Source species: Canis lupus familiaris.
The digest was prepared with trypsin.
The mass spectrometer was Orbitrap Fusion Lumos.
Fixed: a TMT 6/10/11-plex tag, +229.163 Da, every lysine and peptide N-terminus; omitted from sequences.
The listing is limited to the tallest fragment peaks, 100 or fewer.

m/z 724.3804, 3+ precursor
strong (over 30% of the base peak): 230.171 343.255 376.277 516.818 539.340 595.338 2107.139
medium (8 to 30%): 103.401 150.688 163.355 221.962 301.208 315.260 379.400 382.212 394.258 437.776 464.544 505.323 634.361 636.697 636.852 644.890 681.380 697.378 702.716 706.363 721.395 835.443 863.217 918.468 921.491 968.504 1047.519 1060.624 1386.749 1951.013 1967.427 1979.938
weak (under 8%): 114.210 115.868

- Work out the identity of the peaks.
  {"230.171": "cleaved tag", "301.208": "b1", "376.277": "y1", "394.258": "b3(2+)", "437.776": "b4(2+)", "505.323": "y2", "595.338": "b6(2+)", "634.361": "y3", "721.395": "y4", "835.443": "y5", "1047.519": "y7-CH4SO", "1060.624": "b5", "1386.749": "b8-CH4SO"}

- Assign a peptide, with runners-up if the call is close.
  AKESWEM[Oxidation]NSEEK
Estimated probability: 99%
Other contenders: -

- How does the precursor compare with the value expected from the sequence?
  Error in ppm: +0.4 (calculated m/z 724.3801).

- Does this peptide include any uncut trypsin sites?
  1 skipped, after K2.

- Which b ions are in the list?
  b1, b3, b4, b5 and b6.